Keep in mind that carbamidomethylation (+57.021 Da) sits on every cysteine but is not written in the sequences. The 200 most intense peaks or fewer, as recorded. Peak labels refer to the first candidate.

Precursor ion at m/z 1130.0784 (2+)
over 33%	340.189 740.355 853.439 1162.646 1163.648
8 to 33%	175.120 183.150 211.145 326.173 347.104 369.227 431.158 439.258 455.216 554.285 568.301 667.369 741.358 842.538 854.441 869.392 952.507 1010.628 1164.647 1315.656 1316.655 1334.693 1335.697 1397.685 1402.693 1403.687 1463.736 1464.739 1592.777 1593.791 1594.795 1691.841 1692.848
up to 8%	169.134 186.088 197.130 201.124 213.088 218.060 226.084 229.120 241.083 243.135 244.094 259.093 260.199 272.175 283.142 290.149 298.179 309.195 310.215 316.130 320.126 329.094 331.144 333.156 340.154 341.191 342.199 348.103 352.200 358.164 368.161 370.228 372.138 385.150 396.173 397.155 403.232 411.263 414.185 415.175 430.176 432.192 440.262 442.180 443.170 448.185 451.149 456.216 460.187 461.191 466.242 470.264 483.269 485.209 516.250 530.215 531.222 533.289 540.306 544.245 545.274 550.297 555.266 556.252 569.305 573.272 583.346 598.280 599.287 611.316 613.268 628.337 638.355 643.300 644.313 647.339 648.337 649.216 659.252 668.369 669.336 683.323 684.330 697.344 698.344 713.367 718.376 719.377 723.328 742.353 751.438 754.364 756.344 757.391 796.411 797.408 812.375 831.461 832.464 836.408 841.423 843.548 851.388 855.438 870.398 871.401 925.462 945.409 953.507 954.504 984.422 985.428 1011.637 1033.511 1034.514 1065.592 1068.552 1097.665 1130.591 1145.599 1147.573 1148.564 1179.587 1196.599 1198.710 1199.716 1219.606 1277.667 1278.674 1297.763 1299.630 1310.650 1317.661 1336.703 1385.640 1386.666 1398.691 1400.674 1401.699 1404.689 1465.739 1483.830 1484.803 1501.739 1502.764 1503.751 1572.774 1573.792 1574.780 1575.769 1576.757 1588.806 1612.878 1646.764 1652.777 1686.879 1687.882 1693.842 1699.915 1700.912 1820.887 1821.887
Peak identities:
175.120: y(1) +R
272.175: y(2) +P
369.227: y(3) +P
483.269: y(4) +N
643.300: y(5) +C
740.355: y(6) +P
853.439: y(7) +L
952.507: y(8) +V
1065.592: y(9) +I
1162.646: y(10) +P
1277.667: y(11) +D
1334.693: y(12) +G
1463.736: y(13) +E
1592.777: y(14) +E
1691.841: y(15) +V
1820.887: y(16) +E
229.120: b(2) +ID
326.173: b(3) +P
439.258: b(4) +L
568.301: b(5) +E
667.369: b(6) +V
796.411: b(7) +E
925.462: b(8) +E
352.200: y(3)-NH3
466.242: y(4)-NH3
723.328: y(6)-NH3
836.408: y(7)-NH3
201.124: a(2)
298.179: a(3)
411.263: a(4)
540.306: a(5)
183.150: int(PL-CO)
211.145: int(PL)
213.088: int(DP)
241.083: int(EE-H2O)
243.135: int(LE)
259.093: int(EE)
310.215: int(PIV)
340.154: int(EVE-H2O)
340.189: int(PLE)
358.164: int(EVE)
372.138: int(PCN)
455.216: int(DPLE)
697.344: int(PLEVEE)
341.191: int(PLE) isotope
370.228: y(3) isotope
440.262: b(4) isotope
456.216: int(DPLE) isotope
569.305: b(5) isotope
668.369: b(6) isotope
698.344: int(PLEVEE) isotope
741.358: y(6) isotope
797.408: b(7) isotope
854.441: y(7) isotope
855.438: y(7) 2nd isotope
953.507: y(8) isotope
954.504: y(8) 2nd isotope
1163.648: y(10) isotope
1164.647: y(10) 2nd isotope
1278.674: y(11) isotope
1335.697: y(12) isotope
1336.703: y(12) 2nd isotope
1464.739: y(13) isotope
1465.739: y(13) 2nd isotope
1593.791: y(14) isotope
1594.795: y(14) 2nd isotope
1692.848: y(15) isotope
1693.842: y(15) 2nd isotope
1821.887: y(16) isotope
Top candidate: IDPLEVEEGDPIVLPCNPPR (99%)
Calculated mass: 2258.1253 Da
Intensity explained: 62%
Backbone bonds with an ion: 18 of 19
Neutral mass: 2258.142 Da
Order not shown by the fragments: I1-D2
Probable co-eluting peptide: QGFDISEGEVTSPAPATSLILK (2+, m/z 1130.59): b(2) 186.088, y(2) 260.199, b(3) 333.156, b(4) 448.185, y(8) 842.538, y(10) 1010.628, y(11) 1097.665, y(12) 1198.710, y(16) 1612.878, y(17) 1699.915

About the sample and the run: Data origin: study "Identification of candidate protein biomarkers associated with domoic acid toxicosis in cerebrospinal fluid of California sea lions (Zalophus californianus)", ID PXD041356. Sample species: Zalophus californianus. Experimental condition: material: cerebrospinal fluid; setting: stranded animals in rehabilitation, collected post-mortem. Proteolysis was carried out with trypsin. Analysis was carried out on Orbitrap Fusion Lumos.